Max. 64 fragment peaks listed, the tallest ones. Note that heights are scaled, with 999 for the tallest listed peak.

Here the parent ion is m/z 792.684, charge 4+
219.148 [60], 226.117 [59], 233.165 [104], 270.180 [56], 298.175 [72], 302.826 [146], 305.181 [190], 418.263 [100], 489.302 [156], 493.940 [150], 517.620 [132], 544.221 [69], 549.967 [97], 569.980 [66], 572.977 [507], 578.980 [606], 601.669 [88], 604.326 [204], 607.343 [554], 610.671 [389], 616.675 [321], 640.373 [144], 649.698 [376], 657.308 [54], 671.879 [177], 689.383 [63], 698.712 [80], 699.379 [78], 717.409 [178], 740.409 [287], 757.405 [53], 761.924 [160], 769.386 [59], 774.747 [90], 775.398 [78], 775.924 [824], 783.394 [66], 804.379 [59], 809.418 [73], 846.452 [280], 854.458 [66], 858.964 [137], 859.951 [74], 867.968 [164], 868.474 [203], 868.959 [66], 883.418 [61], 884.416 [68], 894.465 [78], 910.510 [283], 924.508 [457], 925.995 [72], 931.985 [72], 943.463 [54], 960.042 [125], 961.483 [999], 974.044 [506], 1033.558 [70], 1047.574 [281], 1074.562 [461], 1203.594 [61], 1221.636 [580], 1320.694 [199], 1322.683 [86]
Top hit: LVRELFRVAEEHAPSIVFIDEIDAIGTK
Estimated confidence: 0.99
Modifications: none | Elemental formula: C144H231N37O43 | Monoisotopic mass: 3166.7026 Da | Matched intensity: 67% | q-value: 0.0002 | Protein's organism: Mus musculus | Stretches of unproven order: L1-E11, G26-K28
What each peak is: 298.18 [int(PSI)], 305.18 [y3], 418.26 [y4], 489.30 [y5], 493.94 [b12^3], 517.62 [b13^3], 549.97 [b14^3], 578.98 [b15^3], 604.33 [y6], 616.68 [b16^3], 649.70 [b17^3], 671.88 [b11^2], 698.71 [b18^3], 717.41 [y7], 740.41 [b12^2], 774.75 [b20^3], 775.92 [b13^2], 846.45 [y8], 858.96 [b15-H2O^2], 867.97 [b15^2], 868.47 [b15^2 M+1], 924.51 [b16^2], 943.46 [y9-H2O], 961.48 [y9], 974.04 [b17^2], 1047.57 [b18^2], 1074.56 [y10], 1221.64 [y11], 1320.69 [y12]

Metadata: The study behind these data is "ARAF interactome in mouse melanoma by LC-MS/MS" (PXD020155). The sample under study is from Mus musculus. Experimental condition: strain: NRAS-mutated mouse melanoma cells; material: cultured melanoma cells; medium: HAM F-12 with 10% fetal bovine serum; extract: anti-ARAF immunoprecipitation, on-bead tryptic digest. Protein digestion was performed with trypsin. MS instrument: Q Exactive HF-X | fragmentation: HCD.